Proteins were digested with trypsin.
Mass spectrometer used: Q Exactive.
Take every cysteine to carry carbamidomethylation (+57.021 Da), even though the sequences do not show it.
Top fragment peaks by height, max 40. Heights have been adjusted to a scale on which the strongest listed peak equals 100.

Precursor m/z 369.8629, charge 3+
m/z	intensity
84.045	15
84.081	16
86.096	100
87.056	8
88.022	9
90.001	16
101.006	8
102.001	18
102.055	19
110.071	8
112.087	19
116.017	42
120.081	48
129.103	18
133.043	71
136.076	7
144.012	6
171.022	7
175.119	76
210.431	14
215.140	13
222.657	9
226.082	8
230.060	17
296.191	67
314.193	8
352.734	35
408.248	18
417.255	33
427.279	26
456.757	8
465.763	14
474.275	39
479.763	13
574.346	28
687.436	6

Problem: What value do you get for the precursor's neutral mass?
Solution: The expression (m/z − 1.00728) × 3 evaluates to 1106.567 Da.

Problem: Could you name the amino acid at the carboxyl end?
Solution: The residue is arginine (R).

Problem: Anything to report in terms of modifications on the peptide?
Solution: Modifications to report: none.

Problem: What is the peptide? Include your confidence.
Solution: CNELFLRR (0.99)

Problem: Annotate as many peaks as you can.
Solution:
m/z 84.05: E-H2O immonium
m/z 86.10: L/I immonium
m/z 87.06: N immonium
m/z 102.06: E immonium
m/z 112.09: R-NH3 immonium
m/z 120.08: F immonium
m/z 133.04: a1
m/z 175.12: y1
m/z 222.66: y3^2
m/z 296.19: y4^2
m/z 314.19: y2-NH3
m/z 352.73: y5^2
m/z 408.25: y6-H2O^2
m/z 417.26: y6^2
m/z 427.28: y3-NH3
m/z 465.76: y7-NH3^2
m/z 474.28: y7^2
m/z 574.35: y4-NH3
m/z 687.44: y5-NH3

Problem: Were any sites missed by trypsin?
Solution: n = 1; after R7.

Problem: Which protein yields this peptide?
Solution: Ribosomal protein L21, putative (BN1205_006195, A0A125YMU1), residues 101 to 108.

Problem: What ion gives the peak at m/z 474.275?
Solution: The signal at m/z 474.275 is annotated y7^2: the last 7 residues (NELFLRR), charge 2+.

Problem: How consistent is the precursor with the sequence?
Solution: With a calculated m/z of 369.8624, the error comes to +1.2 ppm.